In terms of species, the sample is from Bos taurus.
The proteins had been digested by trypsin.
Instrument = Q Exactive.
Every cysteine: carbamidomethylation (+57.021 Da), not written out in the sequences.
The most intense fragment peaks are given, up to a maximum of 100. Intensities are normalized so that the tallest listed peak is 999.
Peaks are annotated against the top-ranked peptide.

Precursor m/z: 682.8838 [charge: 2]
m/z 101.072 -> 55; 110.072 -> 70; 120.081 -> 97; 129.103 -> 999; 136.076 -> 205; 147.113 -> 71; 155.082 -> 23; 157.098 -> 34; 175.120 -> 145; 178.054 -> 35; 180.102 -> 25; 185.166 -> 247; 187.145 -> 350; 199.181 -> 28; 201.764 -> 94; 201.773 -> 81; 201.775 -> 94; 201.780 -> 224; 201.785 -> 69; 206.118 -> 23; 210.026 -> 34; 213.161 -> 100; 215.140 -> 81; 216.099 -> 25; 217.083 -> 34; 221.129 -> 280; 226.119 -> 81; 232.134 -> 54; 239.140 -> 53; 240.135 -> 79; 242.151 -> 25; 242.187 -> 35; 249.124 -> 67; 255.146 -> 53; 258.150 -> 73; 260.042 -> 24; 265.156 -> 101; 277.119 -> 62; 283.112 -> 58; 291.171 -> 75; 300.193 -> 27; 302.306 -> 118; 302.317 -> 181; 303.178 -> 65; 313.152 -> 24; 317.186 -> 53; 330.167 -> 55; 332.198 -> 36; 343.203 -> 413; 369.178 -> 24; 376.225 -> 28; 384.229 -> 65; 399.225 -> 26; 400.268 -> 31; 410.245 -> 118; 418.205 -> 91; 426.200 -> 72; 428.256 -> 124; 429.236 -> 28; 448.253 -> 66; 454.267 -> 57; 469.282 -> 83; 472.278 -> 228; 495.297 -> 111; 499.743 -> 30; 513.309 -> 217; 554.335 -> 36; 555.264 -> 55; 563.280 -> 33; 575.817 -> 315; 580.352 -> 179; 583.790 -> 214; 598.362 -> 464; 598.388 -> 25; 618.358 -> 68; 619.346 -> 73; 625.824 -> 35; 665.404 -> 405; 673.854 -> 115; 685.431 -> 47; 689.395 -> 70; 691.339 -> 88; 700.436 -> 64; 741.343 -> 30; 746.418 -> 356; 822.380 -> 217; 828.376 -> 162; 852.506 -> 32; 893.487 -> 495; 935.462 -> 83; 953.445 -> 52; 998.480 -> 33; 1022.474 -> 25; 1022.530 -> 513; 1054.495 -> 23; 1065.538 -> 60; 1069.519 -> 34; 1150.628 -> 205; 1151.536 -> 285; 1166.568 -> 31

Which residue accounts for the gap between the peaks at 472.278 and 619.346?
Observed 147.068, residue mass 147.068, matched to phenylalanine (F).

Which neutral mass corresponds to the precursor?
Mass (neutral) 1363.753 Da, computed as (m/z − 1.00728) × 2.

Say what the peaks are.
175.120  y1
448.253  y4
618.358  y6
689.395  y7
746.418  y8
893.487  y9
1022.530  y10
1150.628  y11
575.817  y11^2
215.140  b2
472.278  b4
619.346  b5
454.267  b4-H2O
187.145  a2
242.151  int. AGL
120.081  imm(F)

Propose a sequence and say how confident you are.
TLKEFGAGLSSVR
Probability: 99%